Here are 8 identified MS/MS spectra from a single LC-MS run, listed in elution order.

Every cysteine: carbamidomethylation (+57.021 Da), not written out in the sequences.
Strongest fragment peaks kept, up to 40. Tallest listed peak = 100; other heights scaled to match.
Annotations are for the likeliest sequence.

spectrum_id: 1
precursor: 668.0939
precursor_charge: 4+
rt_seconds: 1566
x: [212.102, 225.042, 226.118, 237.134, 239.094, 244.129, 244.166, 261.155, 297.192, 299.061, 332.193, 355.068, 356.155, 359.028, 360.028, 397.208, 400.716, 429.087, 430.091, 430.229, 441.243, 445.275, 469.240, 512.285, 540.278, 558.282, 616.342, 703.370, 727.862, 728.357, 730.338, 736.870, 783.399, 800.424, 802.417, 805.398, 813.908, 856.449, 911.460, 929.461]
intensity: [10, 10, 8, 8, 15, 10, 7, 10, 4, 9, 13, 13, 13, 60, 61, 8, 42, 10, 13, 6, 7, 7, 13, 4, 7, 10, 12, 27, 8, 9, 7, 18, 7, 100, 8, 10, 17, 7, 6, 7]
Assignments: y2 +NK (261.155), y3 +A (332.193), y4 +I (445.275), y6 +GN (616.342), y7 +S (703.370), y8 +P (800.424), y8²⁺ (400.716), y9 +E (929.461), b4 (430.229), b5 +Q (558.282), b7 +GD (730.338), b15²⁺ (736.870), b17²⁺ +PG (813.908), y2-NH3 (244.129), y8-NH3 (783.399), y9-H2O (911.460), b5-H2O (540.278), b15-H2O²⁺ (727.862), b15-NH3²⁺ (728.357), b17-NH3²⁺ (805.398), internal GPG (212.102), internal PSGN (356.155), internal PGLE (397.208), internal PSGNI (469.240)
Rank 1: VDKSQGDASKVTAQGPGLEPSGNIANK picked at isotope +1 (90%)
PTMs: none | Share of listed intensity explained: 61% | Cleavages seen: 12 of 26 | Protein match: Filamin-A (FLNA, P21333)

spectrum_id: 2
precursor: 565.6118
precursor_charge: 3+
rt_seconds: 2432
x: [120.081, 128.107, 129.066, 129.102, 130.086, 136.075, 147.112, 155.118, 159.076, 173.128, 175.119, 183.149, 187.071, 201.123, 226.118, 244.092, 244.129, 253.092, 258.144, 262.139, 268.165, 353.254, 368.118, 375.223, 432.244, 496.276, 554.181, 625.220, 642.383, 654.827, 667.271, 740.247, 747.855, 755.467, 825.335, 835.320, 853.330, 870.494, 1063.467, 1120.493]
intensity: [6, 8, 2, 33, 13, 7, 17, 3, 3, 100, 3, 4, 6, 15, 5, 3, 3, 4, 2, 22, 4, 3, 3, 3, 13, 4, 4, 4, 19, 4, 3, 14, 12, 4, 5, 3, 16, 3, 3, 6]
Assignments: y1 +K (147.112), y2 +D (262.139), y3 +I (375.223), y4 +G (432.244), y6 +PI (642.383), y7 +I (755.467), y8 +D (870.494), y12²⁺ (654.827), y14²⁺ +GE (747.855), b2 +TV (201.123), b3 +G (258.144), b8 (825.335), y1-H2O (129.102), y1-NH3 (130.086), y2-H2O (244.129), a2 (173.128), internal GE-CO (159.076), internal GE (187.071), internal GEG (244.092), internal DH (253.092), internal PIG (268.165), internal DHD (368.118), internal PIGID (496.276)
Rank 1: TVGEGEDHDIPIGIDK (99%)
PTMs: none | Share of listed intensity explained: 76% | Cleavages seen: 10 of 15 | Protein match: Peptidyl-prolyl cis-trans isomerase FKBP5 (FKBP5, Q13451)

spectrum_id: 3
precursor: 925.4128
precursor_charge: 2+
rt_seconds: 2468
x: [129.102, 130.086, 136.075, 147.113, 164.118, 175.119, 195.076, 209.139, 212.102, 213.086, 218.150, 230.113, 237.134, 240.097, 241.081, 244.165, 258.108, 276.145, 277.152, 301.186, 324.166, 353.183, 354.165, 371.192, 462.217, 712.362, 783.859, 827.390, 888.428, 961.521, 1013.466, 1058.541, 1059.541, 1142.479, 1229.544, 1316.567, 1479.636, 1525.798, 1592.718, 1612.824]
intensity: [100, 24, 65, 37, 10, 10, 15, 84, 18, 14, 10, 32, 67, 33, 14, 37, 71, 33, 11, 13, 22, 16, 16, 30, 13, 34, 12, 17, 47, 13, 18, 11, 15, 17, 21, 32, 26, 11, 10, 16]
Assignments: y1 +K (147.113), y6 (712.362), y7 +D (827.390), y8 +W (1013.466), y10 +SE (1229.544), y11 +S (1316.567), y12 +Y (1479.636), y13 +I (1592.718), b2 +QE (258.108), b3 +I (371.192), y1-H2O (129.102), y1-NH3 (130.086), b2-H2O (240.097), b2-NH3 (241.081), b3-H2O (353.183), b3-NH3 (354.165), a2 (230.113), internal IY (277.152), immonium Y (136.075)
Rank 1: QEIYSSEWDGHEELK (99%)
PTMs: none | Share of listed intensity explained: 55% | Cleavages seen: 8 of 14 | Protein match: Bridging integrator 2 (BIN2, Q9UBW5)

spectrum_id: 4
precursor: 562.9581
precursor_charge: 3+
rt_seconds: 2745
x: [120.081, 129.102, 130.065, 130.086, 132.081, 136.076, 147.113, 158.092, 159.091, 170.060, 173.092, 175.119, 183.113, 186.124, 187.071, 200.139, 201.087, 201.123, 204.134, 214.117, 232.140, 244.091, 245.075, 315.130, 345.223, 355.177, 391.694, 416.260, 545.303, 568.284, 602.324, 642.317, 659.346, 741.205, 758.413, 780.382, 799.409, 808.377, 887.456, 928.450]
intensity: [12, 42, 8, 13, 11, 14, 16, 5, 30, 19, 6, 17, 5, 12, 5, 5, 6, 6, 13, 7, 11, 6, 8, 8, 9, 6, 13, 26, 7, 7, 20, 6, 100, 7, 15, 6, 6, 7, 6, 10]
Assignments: y1 +R (175.119), y2 +G (232.140), y3 +L (345.223), y4 +A (416.260), y5 +E (545.303), y6 +G (602.324), y7 +G (659.346), y8 +V (758.413), y9 +E (887.456), b7 (799.409), b8 +E (928.450), y1-NH3 (158.092), y7-NH3 (642.317), b3-NH3 (355.177), b5-NH3 (568.284), b7-NH3²⁺ (391.694), internal EA-CO (173.092), internal GK (186.124), internal GE (187.071), internal EA (201.087), internal VN (214.117), internal GGE (244.091), internal DE (245.075), internal GGEA (315.130), immonium W (159.091)
Rank 1: WGKVNVDEVGGEALGR picked at isotope +1 (90%)
PTMs: none | Share of listed intensity explained: 66% | Cleavages seen: 9 of 15 | Protein match: Hemoglobin subunit beta (HBB, P68871)

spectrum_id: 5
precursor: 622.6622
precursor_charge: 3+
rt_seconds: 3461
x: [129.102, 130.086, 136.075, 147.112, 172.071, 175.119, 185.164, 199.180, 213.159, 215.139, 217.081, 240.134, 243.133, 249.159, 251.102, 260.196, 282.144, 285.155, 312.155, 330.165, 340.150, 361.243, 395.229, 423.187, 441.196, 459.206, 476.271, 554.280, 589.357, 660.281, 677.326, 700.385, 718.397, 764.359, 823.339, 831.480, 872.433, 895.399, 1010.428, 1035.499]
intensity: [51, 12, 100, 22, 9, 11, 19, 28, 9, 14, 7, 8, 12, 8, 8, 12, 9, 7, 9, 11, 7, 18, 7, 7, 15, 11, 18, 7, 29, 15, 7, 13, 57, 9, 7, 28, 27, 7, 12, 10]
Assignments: y1 +K (147.112), y2 +I (260.196), y3 +T (361.243), y4 +D (476.271), y5 +L (589.357), y6 +E (718.397), y7 +L (831.480), b2 +VL (213.159), b8 (872.433), b9 +Y (1035.499), y1-H2O (129.102), y1-NH3 (130.086), y6-H2O (700.385), a2 (185.164), internal TI (215.139), internal DT (217.081), internal LE (243.133), internal LDT-H2O (312.155), internal LDT (330.165), internal ELDT (459.206), immonium Y (136.075)
Rank 1: VLKEEASDYLELDTIK (99%)
PTMs: none | Share of listed intensity explained: 72% | Cleavages seen: 9 of 15 | Protein match: Endoplasmin (HSP90B1, P14625)

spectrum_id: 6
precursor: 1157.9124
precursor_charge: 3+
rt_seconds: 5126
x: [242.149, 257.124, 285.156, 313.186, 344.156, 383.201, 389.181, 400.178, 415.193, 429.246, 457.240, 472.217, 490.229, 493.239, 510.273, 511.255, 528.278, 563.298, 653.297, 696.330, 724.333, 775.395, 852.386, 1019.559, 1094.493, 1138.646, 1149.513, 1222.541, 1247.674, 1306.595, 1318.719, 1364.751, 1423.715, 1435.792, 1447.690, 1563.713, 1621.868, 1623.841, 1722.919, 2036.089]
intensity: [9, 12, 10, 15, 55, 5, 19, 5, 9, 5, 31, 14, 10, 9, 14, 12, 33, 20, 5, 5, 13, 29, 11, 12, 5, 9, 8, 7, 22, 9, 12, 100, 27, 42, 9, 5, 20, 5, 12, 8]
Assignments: y13 (1364.751), y14 +A (1435.792), y15 +W (1621.868), y16 +T (1722.919), b3 +SQQ (344.156), b4 +L (457.240), b5 +A (528.278), b5-NH3 (511.255), a4 (429.246), internal QL (242.149), internal QQ (257.124), internal NGL (285.156), internal QLA (313.186), internal PER (383.201), internal PQY (389.181), internal GQQT (415.193), internal PQYT (490.229), internal PQYTY (653.297), internal PQYTYA (724.333)
Rank 1: SQQLAPQYTYAQGGQQTWAPERPLVGVNGLDV (90%)
PTMs: none | Share of listed intensity explained: 63% | Cleavages seen: 7 of 31 | Protein match: Filamin-A (FLNA, P21333)

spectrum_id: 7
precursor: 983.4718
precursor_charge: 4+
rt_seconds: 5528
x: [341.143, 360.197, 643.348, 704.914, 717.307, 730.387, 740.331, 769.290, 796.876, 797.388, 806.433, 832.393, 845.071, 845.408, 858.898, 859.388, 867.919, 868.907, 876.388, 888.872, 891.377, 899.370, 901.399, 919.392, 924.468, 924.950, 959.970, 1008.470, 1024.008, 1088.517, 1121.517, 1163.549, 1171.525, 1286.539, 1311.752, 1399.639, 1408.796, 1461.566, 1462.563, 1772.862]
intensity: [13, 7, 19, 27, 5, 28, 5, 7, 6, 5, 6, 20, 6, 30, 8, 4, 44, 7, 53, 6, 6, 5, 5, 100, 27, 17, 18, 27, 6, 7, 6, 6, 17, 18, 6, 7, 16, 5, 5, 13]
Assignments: y3 +NAR (360.197), y6 +PSV (643.348), y7 +S (730.387), y8 +D (845.408), y9 +Y (1008.470), y10 +Y (1171.525), y11 +D (1286.539), y12 +L (1399.639), b13²⁺ (740.331), b14²⁺ +I (796.876), b15²⁺ +A (832.393), b16²⁺ +A (867.919), b17²⁺ +I (924.468), b18²⁺ +A (959.970), b19²⁺ +Q (1024.008), b20²⁺ +E (1088.517), b16-H2O²⁺ (858.898), b16-NH3²⁺ (859.388)
Rank 1: ESDLAAHQDRVEQIAAIAQELNELDYYDSPSVNAR (90%)
PTMs: none | Share of listed intensity explained: 48% | Cleavages seen: 16 of 34 | Protein match: Alpha-actinin-1 (ACTN1, P12814)

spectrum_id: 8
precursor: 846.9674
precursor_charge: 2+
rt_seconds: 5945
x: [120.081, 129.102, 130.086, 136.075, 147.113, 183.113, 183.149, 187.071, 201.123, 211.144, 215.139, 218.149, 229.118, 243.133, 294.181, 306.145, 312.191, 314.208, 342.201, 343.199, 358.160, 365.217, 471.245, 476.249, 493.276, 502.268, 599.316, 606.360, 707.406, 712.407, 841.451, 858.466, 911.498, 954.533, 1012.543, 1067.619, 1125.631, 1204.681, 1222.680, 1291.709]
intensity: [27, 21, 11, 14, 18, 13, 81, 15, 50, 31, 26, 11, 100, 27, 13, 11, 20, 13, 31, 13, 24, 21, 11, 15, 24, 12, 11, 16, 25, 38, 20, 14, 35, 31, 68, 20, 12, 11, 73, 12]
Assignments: y1 +K (147.113), y2 +A (218.149), y3 +F (365.217), y4 +Q (493.276), y5 +L (606.360), y6 +T (707.406), y8 +GF (911.498), y9 +T (1012.543), y10 +I (1125.631), y11 +P (1222.680), b2 +LD (229.118), b3 +I (342.201), b4 +E (471.245), y1-H2O (129.102), y1-NH3 (130.086), y4-NH3 (476.249), a2 (201.123), a3 (314.208), internal PI-CO (183.149), internal PI (211.144), internal IT (215.139), internal IE (243.133), internal PIT-H2O (294.181), internal TGF (306.145), internal PIT (312.191), internal TLQ (343.199), internal DIE (358.160), immonium F (120.081)
Rank 1: LDIEPITGFTLQFAK (90%)
PTMs: none | Share of listed intensity explained: 80% | Cleavages seen: 12 of 14 | Protein match: Platelet glycoprotein 4 (CD36, P16671)

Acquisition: Sample organism: Homo sapiens. Proteomic study of a single rheumatoid arthritis patient with inadequate response to DMARDs, sampled before and after 4 months of IL6 receptor inhibition with tocilizumab. Five leukocyte populations (CD14, CD4, CD8, CD19, CD56) were isolated by positive enrichment and profiled, with three replicate runs per population and time point. Sample conditions: clinical group: rheumatoid arthritis; material: CD8+ T cells; method: LC-MS/MS Q Exactive. The experiment used HCD for fragmentation.